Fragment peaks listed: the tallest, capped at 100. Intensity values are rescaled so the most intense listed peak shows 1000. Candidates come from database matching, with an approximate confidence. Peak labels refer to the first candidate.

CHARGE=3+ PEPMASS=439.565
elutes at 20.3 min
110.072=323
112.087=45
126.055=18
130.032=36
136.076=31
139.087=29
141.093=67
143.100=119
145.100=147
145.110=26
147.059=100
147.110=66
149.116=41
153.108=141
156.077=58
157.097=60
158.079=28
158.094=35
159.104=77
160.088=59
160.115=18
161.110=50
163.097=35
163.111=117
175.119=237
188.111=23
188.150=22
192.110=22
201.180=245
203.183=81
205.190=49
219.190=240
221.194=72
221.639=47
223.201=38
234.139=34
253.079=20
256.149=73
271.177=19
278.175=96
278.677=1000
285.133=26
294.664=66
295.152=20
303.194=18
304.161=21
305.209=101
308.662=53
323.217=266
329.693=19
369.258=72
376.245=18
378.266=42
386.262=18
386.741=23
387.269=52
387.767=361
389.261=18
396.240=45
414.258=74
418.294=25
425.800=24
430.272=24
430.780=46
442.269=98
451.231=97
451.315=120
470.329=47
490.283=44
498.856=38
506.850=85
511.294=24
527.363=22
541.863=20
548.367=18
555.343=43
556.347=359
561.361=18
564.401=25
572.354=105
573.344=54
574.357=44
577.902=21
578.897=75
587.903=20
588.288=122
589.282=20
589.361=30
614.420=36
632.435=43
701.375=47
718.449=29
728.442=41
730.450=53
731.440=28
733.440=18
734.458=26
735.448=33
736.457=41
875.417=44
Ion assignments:
m/z 175.12: y1+
m/z 304.16: y2+
m/z 451.23: y3+
m/z 588.29: y4+
m/z 701.38: y5+
m/z 875.42: y6+
m/z 442.27: b1+
m/z 221.64: b1++
m/z 308.66: b2++
m/z 158.09: y1-NH3+
m/z 110.07: immonium H
m/z 112.09: immonium R-NH3
Peptide matches:
- (itraq8)-HC(pam)IHFER (likely)
Measured neutral mass: 1315.673 Da

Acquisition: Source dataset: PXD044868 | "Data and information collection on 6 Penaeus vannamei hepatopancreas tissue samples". The biological source of the sample is Penaeus vannamei. Conditions of this sample: material: hepatopancreas; treatment: white spot syndrome virus infection; time: 12 h post infection. The peptides result from digestion with trypsin. The mass spectrometer was Q Exactive HF.